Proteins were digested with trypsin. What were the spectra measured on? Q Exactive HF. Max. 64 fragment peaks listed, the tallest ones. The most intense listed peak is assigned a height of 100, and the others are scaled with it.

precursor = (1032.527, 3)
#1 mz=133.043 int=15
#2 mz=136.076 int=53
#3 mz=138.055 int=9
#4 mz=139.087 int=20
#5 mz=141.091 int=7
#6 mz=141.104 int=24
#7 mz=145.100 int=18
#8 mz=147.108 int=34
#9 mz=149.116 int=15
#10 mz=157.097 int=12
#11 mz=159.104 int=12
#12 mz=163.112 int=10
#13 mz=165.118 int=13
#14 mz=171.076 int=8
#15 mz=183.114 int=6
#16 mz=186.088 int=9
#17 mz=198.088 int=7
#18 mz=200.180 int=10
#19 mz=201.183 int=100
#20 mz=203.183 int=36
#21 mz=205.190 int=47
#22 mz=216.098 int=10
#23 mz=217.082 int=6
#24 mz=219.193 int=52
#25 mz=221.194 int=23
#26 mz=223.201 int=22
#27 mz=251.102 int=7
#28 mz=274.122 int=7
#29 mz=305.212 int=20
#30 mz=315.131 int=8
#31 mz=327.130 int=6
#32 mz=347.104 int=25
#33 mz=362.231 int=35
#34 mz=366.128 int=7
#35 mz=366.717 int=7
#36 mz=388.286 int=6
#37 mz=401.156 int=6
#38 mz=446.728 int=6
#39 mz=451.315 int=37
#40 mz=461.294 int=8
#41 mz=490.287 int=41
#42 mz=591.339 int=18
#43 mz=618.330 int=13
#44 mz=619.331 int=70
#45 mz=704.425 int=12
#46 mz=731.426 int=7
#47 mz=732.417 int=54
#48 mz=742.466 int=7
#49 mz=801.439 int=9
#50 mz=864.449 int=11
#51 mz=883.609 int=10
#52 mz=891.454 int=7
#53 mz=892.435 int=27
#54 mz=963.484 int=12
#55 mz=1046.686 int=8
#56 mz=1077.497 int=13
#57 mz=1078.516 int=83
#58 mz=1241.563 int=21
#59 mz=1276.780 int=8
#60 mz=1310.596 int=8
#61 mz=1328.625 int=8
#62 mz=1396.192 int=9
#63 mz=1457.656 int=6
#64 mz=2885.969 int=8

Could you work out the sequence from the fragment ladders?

From precursor m/z 1032.527 and charge 3+, the neutral mass comes to 3094.559 Da.

Here is the y series, read from the C-terminus and starting from water plus a proton (19.018):
y1 451.315: +432.297 = K(+304.21)
y2 883.609: +432.294 = K(+304.21)
y3 1046.686: +163.077 = Y
y5 1276.780: +230.094 = possibly E + T, or M + V
From the final y ion to the whole peptide (MH+): 1818.79 = an unassigned stretch

b ladder, read from the N-terminal end, beginning with a proton (1.007):
b1 362.231: +361.224 = G with the terminal +304.21
b2 490.287: +128.056 = Q
b3 619.331: +129.044 = E
b4 732.417: +113.086 = L/I
b5 892.435: +160.018 = C(+57.02)
b6 963.484: +71.049 = A
b7 1078.516: +115.032 = D
b8 1241.563: +163.047 = Y
b10 1457.656: +216.093 = possibly D + T, or E + S

From b 1457.656, y 1276.780 and the neutral mass: 362.14 = an unassigned stretch

Sequence with mass gaps: [+304.2054]-GQELC[+57.0215]ADY<216.093><362.14><230.094>YK[+304.2054]K[+304.2054]. Leu and Ile weigh the same, so both are written L.

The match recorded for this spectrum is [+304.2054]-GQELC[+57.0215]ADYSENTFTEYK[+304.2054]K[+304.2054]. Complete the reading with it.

SE accounts for the 216.093 gap (calc. 216.075).
NTF accounts for the 362.14 gap (calc. 362.159).
TE accounts for the 230.094 gap (calc. 230.090).
Calculated mass 3094.569 Da; observed 3094.559 Da.

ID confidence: 99%
Fragment annotation: 451.315 y1, 883.609 y2, 1046.686 y3, 1276.780 y5, 362.231 b1, 490.287 b2, 619.331 b3, 732.417 b4, 892.435 b5, 963.484 b6, 1078.516 b7, 1241.563 b8, 1328.625 b9, 1457.656 b10, 1310.596 b9-H2O, 591.339 a3, 704.425 a4, 864.449 a5, 198.088 NT-H2O internal, 216.098 NT internal, 217.082 SE internal, 251.102 YS internal, 274.122 LC[+57.0215] internal, 366.128 DYS internal, 133.043 immonium C(cam), 136.076 immonium Y, 305.212 cleaved tag